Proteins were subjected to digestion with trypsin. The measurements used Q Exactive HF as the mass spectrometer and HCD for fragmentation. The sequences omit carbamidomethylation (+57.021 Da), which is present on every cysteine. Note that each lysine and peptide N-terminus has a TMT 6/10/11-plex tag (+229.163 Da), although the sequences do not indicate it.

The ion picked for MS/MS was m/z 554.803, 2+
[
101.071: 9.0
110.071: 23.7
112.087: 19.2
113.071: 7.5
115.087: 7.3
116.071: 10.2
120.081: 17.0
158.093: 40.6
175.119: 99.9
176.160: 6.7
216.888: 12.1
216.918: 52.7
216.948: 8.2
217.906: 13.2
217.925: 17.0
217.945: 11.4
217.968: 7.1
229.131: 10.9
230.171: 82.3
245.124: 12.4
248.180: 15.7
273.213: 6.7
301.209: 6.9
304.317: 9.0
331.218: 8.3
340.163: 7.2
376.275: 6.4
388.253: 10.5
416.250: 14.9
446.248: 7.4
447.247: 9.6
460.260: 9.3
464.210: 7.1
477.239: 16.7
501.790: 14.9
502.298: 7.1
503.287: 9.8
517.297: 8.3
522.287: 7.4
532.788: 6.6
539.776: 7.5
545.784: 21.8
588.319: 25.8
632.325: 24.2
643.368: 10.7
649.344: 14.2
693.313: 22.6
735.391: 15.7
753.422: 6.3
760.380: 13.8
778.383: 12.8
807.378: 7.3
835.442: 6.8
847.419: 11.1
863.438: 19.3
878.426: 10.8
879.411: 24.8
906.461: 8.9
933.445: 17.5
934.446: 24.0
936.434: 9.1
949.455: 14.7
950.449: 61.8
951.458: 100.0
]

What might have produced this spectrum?
TEQFQAR (95%)

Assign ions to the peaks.
* 175.119 = y(1)
* 230.171 = intact tag
* 158.093 = y(1)-NH3
* 588.319 = b(3)
* 863.438 = b(5)
* 112.087 = immonium R-NH3
* 120.081 = immonium F
* 735.391 = b(4)
* 649.344 = y(5)
* 760.380 = y(6)-H2O
* 778.383 = y(6)
* 229.131 = y(2)-NH3
* 460.260 = b(2)
* 101.071 = immonium Q
* 331.218 = b(1)